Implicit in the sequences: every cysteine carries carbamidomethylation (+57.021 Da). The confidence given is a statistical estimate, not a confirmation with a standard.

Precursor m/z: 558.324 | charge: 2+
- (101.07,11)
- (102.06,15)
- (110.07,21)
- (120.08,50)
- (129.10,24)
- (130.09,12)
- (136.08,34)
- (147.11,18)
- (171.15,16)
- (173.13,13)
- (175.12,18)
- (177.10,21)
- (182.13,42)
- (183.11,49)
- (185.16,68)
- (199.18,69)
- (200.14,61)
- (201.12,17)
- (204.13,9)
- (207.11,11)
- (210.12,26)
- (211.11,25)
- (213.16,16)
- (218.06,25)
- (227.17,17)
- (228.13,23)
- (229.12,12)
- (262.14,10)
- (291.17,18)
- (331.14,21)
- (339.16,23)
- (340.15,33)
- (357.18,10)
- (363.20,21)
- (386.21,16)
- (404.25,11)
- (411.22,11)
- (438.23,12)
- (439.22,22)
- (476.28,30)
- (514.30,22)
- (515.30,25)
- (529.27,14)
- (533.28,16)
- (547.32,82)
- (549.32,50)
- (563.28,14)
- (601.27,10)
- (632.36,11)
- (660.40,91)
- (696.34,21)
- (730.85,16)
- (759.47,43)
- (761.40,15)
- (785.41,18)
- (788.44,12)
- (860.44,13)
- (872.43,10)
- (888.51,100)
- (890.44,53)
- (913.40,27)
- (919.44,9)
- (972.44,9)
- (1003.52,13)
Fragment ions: 175.12 -> y1 +R, 363.20 -> y3 +TS, 476.28 -> y4 +L, 547.32 -> y5 +A, 660.40 -> y6 +L, 759.47 -> y7 +V, 888.51 -> y8 +E, 228.13 -> b2 +QV, 357.18 -> b3 +E, 210.12 -> b2-H2O, 211.11 -> b2-NH3, 339.16 -> b3-H2O, 340.15 -> b3-NH3, 438.23 -> b4-H2O, 439.22 -> b4-NH3, 101.07 -> a1, 200.14 -> a2, 549.32 -> parent-H2O^2, 185.16 -> int. VL-CO, 201.12 -> int. VE-CO, 213.16 -> int. VL, 229.12 -> int. VE, 102.06 -> imm. E
Rank 1: QVEVLALTSR
Estimated probability: 99%
Molecular formula: C48H86N14O16 | Calculated monoisotopic mass: 1114.6346 Da | Backbone bonds with an ion: 7 of 9 | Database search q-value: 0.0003 | Protein match: Ornithine aminotransferase (LOC116303457, A0A6P8IRH7) | Neutral mass: 1114.633 Da

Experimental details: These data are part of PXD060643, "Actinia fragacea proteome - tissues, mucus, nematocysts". The sample comes from Actinia fragacea. Sample conditions: material: nematocysts; extract: SDT buffer protein extract, trypsin digest. The proteins were cleaved with trypsin. The instrument was Q Exactive HF.